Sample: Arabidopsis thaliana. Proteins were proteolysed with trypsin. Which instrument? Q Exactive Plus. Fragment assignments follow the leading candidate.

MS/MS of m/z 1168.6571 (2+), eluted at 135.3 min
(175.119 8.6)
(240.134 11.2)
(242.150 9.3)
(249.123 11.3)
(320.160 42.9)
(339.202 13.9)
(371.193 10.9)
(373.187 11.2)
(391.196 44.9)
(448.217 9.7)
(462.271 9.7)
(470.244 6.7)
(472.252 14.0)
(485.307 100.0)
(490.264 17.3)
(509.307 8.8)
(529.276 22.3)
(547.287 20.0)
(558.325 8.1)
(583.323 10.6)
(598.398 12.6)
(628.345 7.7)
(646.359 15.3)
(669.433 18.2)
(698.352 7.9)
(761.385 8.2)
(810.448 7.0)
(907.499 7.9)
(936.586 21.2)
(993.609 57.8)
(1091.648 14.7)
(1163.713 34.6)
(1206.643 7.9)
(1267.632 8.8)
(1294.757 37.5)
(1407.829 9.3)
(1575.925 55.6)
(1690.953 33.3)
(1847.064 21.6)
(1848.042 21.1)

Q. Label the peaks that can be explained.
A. y5 = 485.307 | y6 +I = 598.398 | y7 +A = 669.433 | y10 +PAV = 936.586 | y11 +G = 993.609 | y13 +GI = 1163.713 | y14 +M = 1294.757 | y15 +I = 1407.829 | y17 +PA = 1575.925 | y18 +D = 1690.953 | b2 +TF = 249.123 | b3 +A = 320.160 | b4 +A = 391.196 | b5 +V = 490.264 | b6 +G = 547.287 | b7 +V = 646.359 | b8 +D = 761.385 | b4-H2O = 373.187 | b5-H2O = 472.252 | b6-H2O = 529.276 | b7-H2O = 628.345 | a5 = 462.271 | internal-PAA = 240.134 | internal-AAV = 242.150 | internal-IGPA = 339.202 | internal-VGVD = 371.193 | internal-PAIMG = 470.244 | internal-PAIMGI = 583.323

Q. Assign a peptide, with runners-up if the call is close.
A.
* TFAAVGVDPAIMGIGPAVAIPAAVK | 0.99

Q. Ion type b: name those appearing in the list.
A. b2, b3, b4, b5, b6, b7 and b8.

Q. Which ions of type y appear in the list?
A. y5, y6, y7, y10, y11, y13, y14, y15, y17 and y18.